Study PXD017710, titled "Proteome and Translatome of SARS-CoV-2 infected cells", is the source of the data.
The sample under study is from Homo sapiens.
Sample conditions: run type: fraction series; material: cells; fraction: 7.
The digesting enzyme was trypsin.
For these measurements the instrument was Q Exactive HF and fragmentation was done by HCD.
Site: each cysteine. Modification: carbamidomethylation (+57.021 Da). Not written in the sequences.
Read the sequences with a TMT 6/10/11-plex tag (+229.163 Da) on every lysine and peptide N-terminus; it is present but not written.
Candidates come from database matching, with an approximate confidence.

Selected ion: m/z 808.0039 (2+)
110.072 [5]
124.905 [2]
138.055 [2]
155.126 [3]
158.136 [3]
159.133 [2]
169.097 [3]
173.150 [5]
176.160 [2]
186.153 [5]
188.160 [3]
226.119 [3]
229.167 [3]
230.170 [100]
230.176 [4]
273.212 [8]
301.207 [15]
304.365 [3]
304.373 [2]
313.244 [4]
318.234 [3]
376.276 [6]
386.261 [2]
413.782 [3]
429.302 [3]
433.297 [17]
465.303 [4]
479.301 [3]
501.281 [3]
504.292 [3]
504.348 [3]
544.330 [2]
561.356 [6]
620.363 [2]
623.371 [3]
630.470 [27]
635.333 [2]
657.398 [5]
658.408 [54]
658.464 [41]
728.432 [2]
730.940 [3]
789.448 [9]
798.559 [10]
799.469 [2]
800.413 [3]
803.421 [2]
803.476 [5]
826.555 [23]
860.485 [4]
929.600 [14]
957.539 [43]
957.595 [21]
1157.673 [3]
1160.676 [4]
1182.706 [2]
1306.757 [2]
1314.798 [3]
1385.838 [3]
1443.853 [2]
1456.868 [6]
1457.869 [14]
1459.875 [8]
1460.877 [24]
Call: AKPAMPQGK, 99%
Modified residues: only the fixed ones
Chemical formula: C64[13C]12H130N15[15N]3O17S
Precursor error: +2.3 ppm
Share of listed intensity explained: 73%
Measured neutral mass: 1613.993 Da
Order not fixed by the main ion series: none
Fragment annotation: {"169.097": "int. PA", "226.119": "int. PQ", "230.170": "cleaved tag", "273.212": "a1", "301.207": "b1", "376.276": "y1", "413.782": "b4++", "433.297": "y2", "479.301": "b5++", "544.330": "y3-NH3", "561.356": "y3", "620.363": "b8++", "630.470": "a2", "657.398": "int. KPAM", "658.408": "y4", "658.464": "b2", "789.448": "y5", "798.559": "a4", "826.555": "b4", "860.485": "y6", "929.600": "a5", "957.539": "y7", "957.595": "b5", "1182.706": "b7", "1314.798": "y8"}